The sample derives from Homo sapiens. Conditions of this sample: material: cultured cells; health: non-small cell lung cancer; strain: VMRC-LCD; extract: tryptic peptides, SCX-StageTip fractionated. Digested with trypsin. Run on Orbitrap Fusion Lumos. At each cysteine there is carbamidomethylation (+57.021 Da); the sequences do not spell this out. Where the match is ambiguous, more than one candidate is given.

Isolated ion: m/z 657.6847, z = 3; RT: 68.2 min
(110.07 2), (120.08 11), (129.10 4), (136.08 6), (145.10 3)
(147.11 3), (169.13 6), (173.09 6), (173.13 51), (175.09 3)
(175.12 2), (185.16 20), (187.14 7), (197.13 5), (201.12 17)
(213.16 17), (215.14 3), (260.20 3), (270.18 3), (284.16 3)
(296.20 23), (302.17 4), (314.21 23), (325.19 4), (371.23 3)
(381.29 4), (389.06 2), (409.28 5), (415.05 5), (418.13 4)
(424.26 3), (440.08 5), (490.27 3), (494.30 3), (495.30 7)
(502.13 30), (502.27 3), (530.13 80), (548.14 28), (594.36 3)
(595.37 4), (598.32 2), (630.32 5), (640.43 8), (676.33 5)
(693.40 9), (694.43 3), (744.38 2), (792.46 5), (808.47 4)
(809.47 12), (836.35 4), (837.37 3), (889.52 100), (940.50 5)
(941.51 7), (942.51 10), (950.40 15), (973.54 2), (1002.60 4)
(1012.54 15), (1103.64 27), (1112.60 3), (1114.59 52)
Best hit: ISLGLPVGAVINCADNTGAK isolated at M+1, 0.90
PTMs: only the fixed ones
Calculated mass: 1969.0303 Da
Matched intensity: 21%
Neutral mass: 1970.032 Da (M+1 peak)
Assignments:
(110.07 2) (?), (120.08 11) (?), (129.10 4) (y1-H2O), (136.08 6) (?), (145.10 3) (?)
(147.11 3) (y1), (169.13 6) (?), (173.09 6) (?), (173.13 51) (a2), (175.09 3) (?)
(175.12 2) (?), (185.16 20) (?), (187.14 7) (?), (197.13 5) (?), (201.12 17) (b2)
(213.16 17) (?), (215.14 3) (?), (260.20 3) (?), (270.18 3) (?), (284.16 3) (?)
(296.20 23) (b3-H2O), (302.17 4) (?), (314.21 23) (b3), (325.19 4) (internal PVGA), (371.23 3) (b4)
(381.29 4) (?), (389.06 2) (?), (409.28 5) (?), (415.05 5) (?), (418.13 4) (?)
(424.26 3) (internal PVGAV), (440.08 5) (?), (490.27 3) (y5), (494.30 3) (?), (495.30 7) (?)
(502.13 30) (?), (502.27 3) (?), (530.13 80) (?), (548.14 28) (?), (594.36 3) (?)
(595.37 4) (?), (598.32 2) (?), (630.32 5) (?), (640.43 8) (?), (676.33 5) (?)
(693.40 9) (?), (694.43 3) (?), (744.38 2) (?), (792.46 5) (?), (808.47 4) (?)
(809.47 12) (?), (836.35 4) (y8), (837.37 3) (?), (889.52 100) (?), (940.50 5) (?)
(941.51 7) (?), (942.51 10) (?), (950.40 15) (y9), (973.54 2) (?), (1002.60 4) (?)
(1012.54 15) (?), (1103.64 27) (?), (1112.60 3) (?), (1114.59 52) (?)